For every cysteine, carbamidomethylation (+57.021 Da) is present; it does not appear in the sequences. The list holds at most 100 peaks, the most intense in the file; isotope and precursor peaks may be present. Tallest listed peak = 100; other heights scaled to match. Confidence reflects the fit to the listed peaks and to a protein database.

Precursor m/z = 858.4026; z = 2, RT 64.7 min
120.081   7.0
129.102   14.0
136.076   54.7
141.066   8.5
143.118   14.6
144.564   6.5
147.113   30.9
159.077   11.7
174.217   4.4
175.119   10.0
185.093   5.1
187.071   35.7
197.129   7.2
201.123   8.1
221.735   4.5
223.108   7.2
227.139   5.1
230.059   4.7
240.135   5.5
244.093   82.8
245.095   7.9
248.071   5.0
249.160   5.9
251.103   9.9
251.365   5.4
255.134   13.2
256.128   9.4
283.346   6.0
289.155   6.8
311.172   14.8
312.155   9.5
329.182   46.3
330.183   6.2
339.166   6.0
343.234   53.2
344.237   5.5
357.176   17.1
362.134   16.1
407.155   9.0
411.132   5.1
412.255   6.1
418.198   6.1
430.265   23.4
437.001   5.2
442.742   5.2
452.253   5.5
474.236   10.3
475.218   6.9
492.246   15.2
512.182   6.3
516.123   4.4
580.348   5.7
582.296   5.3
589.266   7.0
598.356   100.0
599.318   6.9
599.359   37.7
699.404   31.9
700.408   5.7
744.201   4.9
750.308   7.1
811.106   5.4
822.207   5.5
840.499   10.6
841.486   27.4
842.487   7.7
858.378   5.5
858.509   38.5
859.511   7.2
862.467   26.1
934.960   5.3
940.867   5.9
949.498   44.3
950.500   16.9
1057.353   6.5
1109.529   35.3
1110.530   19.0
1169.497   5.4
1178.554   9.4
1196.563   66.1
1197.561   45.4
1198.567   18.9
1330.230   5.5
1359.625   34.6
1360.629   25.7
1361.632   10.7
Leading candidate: GEGLYSCSYTPASPVK
Confidence in the match: 0.99
Not ruled out: -
PTMs: only the fixed ones
Error: +2.0 ppm
Precursor neutral mass: 1714.791 Da
What each peak is: 129.102 (y1-H2O), 136.076 (Imm-Y), 147.113 (y1), 159.077 (a2), 185.093 (internal-SP), 187.071 (b2), 197.129 (internal-PV), 223.108 (internal-YS-CO), 230.059 (internal-SC-H2O), 244.093 (b3), 245.095 (b3 isotope), 248.071 (internal-SC), 251.103 (internal-YS), 256.128 (internal-PAS), 329.182 (a4), 330.183 (a4 isotope), 339.166 (b4-H2O), 343.234 (y3), 344.237 (y3 isotope), 357.176 (b4), 411.132 (internal-YSC), 412.255 (y4-H2O), 430.265 (y4), 452.253 (internal-PASPV), 512.182 (internal-CSYT), 580.348 (y6-H2O), 589.266 (b6-H2O), 598.356 (y6), 599.359 (y6 isotope), 699.404 (y7), 700.408 (y7 isotope), 862.467 (y8), 949.498 (y9), 950.500 (y9 isotope), 1109.529 (y10), 1110.530 (y10 isotope), 1178.554 (y11-H2O), 1196.563 (y11), 1197.561 (y11 isotope), 1198.567 (y11 2nd isotope), 1359.625 (y12), 1360.629 (y12 isotope), 1361.632 (y12 2nd isotope)

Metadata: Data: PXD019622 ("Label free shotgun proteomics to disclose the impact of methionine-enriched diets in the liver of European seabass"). Species of origin: Dicentrarchus labrax. Sample details: material: liver; time: 85 days of feeding. Cleaved with trypsin. Instrument for these spectra: Q Exactive.